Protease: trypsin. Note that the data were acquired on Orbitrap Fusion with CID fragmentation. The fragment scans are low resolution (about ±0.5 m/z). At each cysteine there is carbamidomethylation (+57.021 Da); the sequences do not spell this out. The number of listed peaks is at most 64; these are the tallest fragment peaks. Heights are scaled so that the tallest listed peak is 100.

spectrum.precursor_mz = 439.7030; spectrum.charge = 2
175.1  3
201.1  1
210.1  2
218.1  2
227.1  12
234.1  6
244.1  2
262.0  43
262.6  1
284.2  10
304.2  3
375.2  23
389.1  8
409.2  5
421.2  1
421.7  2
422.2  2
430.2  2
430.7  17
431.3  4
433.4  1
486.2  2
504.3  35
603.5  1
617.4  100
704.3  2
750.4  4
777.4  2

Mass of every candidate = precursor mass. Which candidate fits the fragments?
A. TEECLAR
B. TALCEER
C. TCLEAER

C

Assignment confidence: very high
Peak assignments: y1 +R (175.1); y2 +E (304.2); y4 +EA (504.3); y5 +L (617.4); y6 +C (777.4); y6(2+) (389.1); b2 +TC (262.0); b6 (704.3); b2-H2O (244.1); a2 (234.1); b3 or y3 (375.2); parent-H2O(2+) (430.7)